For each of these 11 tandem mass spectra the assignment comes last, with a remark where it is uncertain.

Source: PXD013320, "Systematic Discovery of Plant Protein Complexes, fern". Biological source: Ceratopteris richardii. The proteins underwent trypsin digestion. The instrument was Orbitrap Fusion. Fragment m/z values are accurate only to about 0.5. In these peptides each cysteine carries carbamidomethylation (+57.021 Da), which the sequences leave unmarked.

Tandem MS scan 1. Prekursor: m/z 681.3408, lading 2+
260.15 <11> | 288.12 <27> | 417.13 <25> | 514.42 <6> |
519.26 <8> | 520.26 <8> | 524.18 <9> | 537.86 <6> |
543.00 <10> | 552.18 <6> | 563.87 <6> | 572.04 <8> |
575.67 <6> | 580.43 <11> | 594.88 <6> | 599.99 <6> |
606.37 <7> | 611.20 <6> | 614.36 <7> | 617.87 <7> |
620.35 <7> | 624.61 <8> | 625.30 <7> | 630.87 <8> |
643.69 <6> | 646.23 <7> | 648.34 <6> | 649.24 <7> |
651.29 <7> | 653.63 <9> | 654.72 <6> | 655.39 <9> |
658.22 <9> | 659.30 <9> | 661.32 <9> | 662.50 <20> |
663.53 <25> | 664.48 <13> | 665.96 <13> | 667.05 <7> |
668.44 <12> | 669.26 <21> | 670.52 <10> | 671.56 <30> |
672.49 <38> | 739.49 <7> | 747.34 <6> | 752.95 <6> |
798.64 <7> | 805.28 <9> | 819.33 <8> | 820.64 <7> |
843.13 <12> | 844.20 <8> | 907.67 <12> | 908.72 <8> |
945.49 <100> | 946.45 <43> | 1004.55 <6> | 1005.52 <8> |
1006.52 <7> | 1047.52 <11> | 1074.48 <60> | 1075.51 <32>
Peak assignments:
m/z 519.26: y(4)
m/z 945.49: y(8)
m/z 1074.48: y(9)
m/z 537.86: y(9)^2
m/z 630.87: y(10)^2
m/z 288.12: b(2)
m/z 417.13: b(3)
m/z 614.36: y(5)-18
m/z 611.20: b(5)-18
m/z 260.15: a(2)
m/z 672.49: precursor-18^2
m/z 946.45: y(8)+i
m/z 1075.51: y(9)+i
Best hit: TWEPDTISWVK, 60% / none of these, 40%

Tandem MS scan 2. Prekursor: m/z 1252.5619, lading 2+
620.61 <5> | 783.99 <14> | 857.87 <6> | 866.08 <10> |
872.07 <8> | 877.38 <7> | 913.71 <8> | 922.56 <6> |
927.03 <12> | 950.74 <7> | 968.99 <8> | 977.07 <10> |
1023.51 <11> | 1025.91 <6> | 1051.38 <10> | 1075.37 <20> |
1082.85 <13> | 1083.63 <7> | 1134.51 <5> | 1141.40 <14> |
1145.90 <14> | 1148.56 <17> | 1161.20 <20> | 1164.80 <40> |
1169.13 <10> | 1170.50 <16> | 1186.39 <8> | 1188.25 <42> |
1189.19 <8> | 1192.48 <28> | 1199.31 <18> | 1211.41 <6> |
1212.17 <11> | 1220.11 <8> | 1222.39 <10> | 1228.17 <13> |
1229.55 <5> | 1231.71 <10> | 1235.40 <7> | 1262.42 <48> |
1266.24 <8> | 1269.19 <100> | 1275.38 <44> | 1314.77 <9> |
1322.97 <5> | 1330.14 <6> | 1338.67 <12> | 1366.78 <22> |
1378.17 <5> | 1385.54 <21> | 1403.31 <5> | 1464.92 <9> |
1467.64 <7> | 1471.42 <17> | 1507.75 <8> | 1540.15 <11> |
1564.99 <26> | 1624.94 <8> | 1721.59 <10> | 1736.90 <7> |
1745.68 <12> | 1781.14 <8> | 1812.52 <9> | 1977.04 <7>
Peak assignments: no ion series assigned
Best hit: not identified

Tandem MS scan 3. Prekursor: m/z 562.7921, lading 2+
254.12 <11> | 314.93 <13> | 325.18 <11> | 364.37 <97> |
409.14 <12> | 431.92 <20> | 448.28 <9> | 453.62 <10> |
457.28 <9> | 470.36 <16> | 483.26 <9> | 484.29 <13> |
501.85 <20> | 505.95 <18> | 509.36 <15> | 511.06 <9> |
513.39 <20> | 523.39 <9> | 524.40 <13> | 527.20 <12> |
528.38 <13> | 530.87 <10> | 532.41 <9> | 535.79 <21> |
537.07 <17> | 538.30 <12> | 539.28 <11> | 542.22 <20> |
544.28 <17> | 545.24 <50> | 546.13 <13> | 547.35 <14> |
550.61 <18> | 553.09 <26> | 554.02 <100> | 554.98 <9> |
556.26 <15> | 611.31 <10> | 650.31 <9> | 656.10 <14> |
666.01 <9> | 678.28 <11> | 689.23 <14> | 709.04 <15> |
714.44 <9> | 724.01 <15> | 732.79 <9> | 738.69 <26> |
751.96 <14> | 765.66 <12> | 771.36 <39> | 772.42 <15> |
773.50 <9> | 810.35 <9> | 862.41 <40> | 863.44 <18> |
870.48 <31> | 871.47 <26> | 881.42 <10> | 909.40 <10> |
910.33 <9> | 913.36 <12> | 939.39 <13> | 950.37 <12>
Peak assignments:
m/z 862.41: y(7)
m/z 431.92: y(7)^2
m/z 513.39: y(8)^2
m/z 950.37: b(8)
m/z 554.02: precursor-18^2
m/z 863.44: y(7)+i
Best hit: VYNM(+15.99)VDVLR, 65% / none of these, 35%

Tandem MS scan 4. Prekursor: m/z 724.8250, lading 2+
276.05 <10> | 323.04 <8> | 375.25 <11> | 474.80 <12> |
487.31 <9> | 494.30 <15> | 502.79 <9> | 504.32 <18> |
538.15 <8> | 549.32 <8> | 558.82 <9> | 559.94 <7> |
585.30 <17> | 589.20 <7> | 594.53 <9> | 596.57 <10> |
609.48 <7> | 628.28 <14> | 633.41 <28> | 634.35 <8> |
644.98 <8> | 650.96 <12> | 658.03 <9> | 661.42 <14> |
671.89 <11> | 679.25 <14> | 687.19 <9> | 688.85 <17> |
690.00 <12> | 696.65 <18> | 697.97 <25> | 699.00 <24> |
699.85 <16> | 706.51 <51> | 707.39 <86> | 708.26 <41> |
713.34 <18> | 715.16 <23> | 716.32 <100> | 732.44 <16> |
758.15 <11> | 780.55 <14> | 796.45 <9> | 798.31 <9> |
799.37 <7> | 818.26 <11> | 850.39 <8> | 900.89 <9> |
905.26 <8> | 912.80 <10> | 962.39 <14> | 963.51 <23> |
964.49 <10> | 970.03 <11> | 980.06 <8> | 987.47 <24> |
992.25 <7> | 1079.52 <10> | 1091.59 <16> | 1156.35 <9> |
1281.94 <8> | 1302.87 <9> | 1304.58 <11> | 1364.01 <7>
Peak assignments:
m/z 375.25: y(3)
m/z 504.32: y(4)
m/z 633.41: y(5)
m/z 732.44: y(6)
m/z 962.39: y(8)
m/z 1091.59: y(9)
m/z 696.65: y(12)^2
m/z 798.31: b(8)-18
m/z 487.31: b(5) or y(4)-17
m/z 634.35: y(5)+i
Best hit: GGQDETEVEEVEK, 98%
Mods: none; Theoretical neutral mass: 1447.6314 Da; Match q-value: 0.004; Organism: Ceratopteris richardii

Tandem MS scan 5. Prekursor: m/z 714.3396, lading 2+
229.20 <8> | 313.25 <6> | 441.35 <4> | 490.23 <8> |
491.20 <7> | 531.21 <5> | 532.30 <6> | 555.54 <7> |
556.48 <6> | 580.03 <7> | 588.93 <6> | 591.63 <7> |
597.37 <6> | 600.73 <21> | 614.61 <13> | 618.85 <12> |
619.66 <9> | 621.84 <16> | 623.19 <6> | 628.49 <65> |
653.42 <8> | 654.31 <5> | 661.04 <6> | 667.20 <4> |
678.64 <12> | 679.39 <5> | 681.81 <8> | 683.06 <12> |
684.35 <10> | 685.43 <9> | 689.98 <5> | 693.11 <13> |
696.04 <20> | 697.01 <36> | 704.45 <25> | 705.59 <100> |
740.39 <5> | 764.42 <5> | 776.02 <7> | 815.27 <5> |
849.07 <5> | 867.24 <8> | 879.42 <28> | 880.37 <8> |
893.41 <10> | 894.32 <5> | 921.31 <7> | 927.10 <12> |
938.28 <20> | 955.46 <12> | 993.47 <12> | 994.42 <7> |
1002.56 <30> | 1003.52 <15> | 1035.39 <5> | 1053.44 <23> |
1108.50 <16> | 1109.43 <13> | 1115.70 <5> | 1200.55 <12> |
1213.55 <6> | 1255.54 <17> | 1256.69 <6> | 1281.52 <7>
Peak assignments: no ion series assigned
Best hit: no confident match

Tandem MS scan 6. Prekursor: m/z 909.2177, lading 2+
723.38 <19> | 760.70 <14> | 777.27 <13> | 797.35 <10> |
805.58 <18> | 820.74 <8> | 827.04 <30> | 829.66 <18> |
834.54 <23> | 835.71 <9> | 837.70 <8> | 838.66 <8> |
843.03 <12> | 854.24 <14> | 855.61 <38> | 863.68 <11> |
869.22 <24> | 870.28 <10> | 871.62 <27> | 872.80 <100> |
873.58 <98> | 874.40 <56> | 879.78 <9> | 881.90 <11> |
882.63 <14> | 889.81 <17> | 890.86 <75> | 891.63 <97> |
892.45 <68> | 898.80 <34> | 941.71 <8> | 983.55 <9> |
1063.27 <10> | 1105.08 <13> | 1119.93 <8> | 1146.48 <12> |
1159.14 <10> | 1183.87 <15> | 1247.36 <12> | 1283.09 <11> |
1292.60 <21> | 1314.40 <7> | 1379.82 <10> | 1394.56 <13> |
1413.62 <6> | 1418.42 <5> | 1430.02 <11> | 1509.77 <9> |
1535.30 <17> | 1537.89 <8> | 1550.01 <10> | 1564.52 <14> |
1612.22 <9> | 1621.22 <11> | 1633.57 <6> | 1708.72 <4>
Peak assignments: no ion series assigned
Best hit: unassigned

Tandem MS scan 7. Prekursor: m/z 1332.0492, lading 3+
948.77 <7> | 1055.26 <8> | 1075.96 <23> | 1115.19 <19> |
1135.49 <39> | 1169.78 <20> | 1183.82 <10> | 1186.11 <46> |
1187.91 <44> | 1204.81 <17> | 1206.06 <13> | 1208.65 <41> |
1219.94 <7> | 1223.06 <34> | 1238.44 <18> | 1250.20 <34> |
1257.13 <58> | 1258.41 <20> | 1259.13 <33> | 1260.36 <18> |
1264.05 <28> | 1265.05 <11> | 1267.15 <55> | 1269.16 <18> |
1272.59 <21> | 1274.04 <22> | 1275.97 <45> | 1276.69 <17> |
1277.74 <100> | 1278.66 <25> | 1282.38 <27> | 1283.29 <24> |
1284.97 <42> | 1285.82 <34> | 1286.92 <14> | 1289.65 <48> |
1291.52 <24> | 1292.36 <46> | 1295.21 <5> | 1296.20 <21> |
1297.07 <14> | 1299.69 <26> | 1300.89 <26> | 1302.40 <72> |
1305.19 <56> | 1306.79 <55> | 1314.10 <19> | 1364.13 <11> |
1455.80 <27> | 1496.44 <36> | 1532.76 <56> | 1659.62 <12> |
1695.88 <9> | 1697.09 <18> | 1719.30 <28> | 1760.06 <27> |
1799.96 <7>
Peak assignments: no ion series assigned
Best hit: no confident match

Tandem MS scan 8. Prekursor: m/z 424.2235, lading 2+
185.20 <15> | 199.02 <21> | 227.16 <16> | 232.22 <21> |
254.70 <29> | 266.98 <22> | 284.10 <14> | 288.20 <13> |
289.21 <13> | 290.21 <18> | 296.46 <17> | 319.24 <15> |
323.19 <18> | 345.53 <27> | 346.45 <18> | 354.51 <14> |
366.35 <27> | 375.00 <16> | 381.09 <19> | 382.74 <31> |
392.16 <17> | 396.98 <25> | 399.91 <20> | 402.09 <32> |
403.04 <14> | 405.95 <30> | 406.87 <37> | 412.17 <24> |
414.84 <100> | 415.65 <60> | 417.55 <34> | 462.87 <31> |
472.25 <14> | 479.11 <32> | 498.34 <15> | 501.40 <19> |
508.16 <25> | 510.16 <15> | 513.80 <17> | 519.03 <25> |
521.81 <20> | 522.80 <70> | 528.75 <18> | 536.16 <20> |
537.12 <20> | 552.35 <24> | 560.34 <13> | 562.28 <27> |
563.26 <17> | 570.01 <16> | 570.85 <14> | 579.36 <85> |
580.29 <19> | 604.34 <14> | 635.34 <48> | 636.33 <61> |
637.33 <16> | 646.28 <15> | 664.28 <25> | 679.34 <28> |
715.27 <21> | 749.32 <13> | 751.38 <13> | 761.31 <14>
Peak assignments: no ion series assigned
Best hit: not identified

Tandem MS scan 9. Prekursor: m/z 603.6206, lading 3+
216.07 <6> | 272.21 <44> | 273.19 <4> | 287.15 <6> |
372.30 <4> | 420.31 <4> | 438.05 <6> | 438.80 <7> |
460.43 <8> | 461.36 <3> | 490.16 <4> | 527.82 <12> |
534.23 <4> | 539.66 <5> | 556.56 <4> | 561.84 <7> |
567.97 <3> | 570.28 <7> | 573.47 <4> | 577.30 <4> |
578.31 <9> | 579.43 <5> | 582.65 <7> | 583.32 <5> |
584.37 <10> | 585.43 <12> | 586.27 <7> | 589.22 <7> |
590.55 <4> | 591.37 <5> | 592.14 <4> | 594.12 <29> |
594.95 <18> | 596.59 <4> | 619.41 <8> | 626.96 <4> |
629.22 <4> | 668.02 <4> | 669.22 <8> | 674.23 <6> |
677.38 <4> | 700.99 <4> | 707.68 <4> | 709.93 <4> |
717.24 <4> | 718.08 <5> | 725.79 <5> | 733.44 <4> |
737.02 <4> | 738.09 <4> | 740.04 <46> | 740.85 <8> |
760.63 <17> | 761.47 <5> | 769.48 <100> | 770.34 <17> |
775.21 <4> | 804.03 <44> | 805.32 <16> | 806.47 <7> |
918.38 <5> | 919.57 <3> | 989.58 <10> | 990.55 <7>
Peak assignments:
m/z 272.21: y(2)
m/z 669.22: y(7)
m/z 740.04: y(13)^2
m/z 804.03: y(15)^2
m/z 769.48: b(15)^2
m/z 760.63: b(15)-18^2
Best hit: TTGAPQNHWFGPAGDPR, 30% / none of these, 70%

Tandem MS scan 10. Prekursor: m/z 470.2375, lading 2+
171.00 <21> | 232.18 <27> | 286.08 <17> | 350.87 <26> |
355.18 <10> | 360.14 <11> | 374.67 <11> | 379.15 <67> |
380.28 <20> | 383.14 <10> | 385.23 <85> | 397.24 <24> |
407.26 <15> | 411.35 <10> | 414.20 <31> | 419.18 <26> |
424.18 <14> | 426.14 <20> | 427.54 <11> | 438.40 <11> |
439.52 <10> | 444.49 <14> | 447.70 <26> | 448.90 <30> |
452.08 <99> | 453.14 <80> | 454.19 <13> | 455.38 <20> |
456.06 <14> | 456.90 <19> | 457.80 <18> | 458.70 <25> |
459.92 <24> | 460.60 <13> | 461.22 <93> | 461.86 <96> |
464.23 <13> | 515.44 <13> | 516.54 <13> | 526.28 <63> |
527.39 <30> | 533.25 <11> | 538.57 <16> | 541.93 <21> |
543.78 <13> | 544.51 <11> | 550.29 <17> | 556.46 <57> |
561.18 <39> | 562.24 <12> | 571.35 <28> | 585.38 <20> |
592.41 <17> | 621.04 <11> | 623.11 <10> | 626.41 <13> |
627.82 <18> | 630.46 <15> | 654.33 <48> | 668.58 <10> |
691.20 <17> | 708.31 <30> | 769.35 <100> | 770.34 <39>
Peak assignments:
m/z 232.18: y(2)
m/z 379.15: y(3)
m/z 526.28: y(4)
m/z 654.33: y(5)
m/z 769.35: y(6)
m/z 385.23: y(6)^2
m/z 171.00: b(2)
m/z 286.08: b(3)
m/z 414.20: b(4)
m/z 561.18: b(5)
m/z 708.31: b(6)
m/z 461.22: precursor-18^2
m/z 380.28: y(3)+i
m/z 527.39: y(4)+i
m/z 562.24: b(5)+i
m/z 770.34: y(6)+i
Best hit: GLDKM(+15.99)FGR, 55% / none of these, 45%

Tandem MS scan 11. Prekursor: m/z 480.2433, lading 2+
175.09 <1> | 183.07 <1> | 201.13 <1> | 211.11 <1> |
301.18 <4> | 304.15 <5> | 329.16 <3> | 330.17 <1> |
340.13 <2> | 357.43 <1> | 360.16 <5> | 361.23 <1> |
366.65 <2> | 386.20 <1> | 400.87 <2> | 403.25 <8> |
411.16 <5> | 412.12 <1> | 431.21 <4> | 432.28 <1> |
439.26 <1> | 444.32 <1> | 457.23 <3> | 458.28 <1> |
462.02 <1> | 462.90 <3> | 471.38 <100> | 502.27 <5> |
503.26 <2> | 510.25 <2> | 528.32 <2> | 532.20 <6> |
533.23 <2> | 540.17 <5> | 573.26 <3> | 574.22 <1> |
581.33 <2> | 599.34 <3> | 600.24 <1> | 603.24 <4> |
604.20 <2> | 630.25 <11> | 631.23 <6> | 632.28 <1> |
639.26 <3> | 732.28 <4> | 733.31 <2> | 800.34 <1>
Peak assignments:
m/z 304.15: y(2)
m/z 403.25: y(3)
m/z 532.20: y(4)
m/z 603.24: y(5)
m/z 732.28: y(6)
m/z 340.13: b(3)-17
m/z 411.16: b(4)-17
m/z 540.17: b(5)-17
m/z 639.26: b(6)-17
m/z 329.16: a(3)
m/z 471.38: precursor-18^2
m/z 412.12: b(4)-17+i
m/z 533.23: y(4)+i
m/z 604.20: y(5)+i
m/z 733.31: y(6)+i
Best hit: QVEAEVER, 95%
Mods: none; Theoretical neutral mass: 958.4720 Da; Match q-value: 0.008; Organism: Ceratopteris richardii